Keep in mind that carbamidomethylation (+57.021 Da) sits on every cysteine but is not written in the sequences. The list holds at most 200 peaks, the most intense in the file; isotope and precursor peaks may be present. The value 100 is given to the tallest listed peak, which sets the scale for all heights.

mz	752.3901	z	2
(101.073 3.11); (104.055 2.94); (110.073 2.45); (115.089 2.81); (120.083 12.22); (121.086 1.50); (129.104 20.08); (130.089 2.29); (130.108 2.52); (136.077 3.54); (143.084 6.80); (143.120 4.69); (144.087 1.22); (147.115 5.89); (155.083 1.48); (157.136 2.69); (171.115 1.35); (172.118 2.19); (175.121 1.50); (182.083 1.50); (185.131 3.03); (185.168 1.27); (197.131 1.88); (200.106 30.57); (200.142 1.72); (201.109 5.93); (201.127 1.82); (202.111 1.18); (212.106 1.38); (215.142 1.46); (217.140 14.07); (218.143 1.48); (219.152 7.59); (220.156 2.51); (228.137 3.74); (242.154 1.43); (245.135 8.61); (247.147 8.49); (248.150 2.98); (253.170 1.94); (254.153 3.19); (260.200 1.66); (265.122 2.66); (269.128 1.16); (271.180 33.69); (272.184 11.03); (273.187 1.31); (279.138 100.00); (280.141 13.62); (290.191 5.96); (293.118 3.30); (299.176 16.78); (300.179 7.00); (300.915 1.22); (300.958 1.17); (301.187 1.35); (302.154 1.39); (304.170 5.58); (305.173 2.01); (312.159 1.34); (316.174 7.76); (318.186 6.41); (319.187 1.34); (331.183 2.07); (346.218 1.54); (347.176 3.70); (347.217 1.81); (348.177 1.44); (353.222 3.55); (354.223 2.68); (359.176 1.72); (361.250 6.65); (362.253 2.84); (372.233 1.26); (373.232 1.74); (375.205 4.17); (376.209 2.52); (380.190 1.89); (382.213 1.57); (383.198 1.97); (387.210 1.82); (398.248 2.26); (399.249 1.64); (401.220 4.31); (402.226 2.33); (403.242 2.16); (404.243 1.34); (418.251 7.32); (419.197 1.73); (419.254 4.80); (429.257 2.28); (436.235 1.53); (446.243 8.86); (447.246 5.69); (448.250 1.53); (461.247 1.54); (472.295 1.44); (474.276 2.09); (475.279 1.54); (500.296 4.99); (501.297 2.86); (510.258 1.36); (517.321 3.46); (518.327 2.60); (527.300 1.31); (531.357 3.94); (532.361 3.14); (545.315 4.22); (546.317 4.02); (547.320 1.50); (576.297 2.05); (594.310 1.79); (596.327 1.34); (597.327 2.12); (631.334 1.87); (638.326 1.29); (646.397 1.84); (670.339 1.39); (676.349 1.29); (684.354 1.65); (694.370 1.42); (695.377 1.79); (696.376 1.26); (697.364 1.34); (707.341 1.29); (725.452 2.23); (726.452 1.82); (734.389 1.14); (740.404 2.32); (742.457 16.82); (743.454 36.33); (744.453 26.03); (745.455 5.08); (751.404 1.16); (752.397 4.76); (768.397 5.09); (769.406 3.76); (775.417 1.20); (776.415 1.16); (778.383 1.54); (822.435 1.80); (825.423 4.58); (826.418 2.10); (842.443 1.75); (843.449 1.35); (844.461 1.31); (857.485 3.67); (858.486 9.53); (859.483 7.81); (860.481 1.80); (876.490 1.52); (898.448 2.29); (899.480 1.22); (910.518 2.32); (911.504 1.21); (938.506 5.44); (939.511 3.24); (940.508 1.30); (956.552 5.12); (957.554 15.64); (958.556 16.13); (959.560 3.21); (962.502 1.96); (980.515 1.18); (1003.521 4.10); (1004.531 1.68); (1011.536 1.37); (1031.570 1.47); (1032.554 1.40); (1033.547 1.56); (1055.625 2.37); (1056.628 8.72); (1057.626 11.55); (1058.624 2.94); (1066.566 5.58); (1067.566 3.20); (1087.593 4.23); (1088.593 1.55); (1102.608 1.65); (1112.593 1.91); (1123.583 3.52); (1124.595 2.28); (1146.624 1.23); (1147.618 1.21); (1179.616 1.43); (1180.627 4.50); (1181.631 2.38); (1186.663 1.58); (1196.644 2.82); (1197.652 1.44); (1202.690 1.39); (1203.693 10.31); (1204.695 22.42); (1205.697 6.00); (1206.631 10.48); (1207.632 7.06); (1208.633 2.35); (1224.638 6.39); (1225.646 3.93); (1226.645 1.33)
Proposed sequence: YEVTLEVYAFNR
Confidence in the match: probable, 90%
Mods: none
Precursor mass error: +16.7 ppm
Share of listed intensity explained: 4%
Backbone bonds with an ion: 7 of 11
Source protein: GTP pyrophosphokinase (rsh, A0A1D2KV69)
Protein's organism: Brochothrix thermosphacta
Neutral mass: 1502.766 Da
Residues the ladder does not order: Y1-E2, E6-V7, Y8-A9, F10-N11
Matched peaks: 120.083 (F immonium), 136.077 (Y immonium), 293.118 (b2), 265.122 (a2), 898.448 (y7), 597.327 (y10-H2O++), 1112.593 (y9), 419.197 (y3-NH3), 436.235 (y3), 121.086 (F immonium iso1), 175.121 (y1), 670.339 (y5), 1011.536 (y8)

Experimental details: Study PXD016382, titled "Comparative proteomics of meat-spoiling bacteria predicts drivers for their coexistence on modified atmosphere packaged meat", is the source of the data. Conditions of this sample: material: bacterial cells; medium: meat simulation medium; time: exponential growth phase. The sample was digested using trypsin. Peptides were fragmented with HCD and the spectra were recorded on Q Exactive HF-X.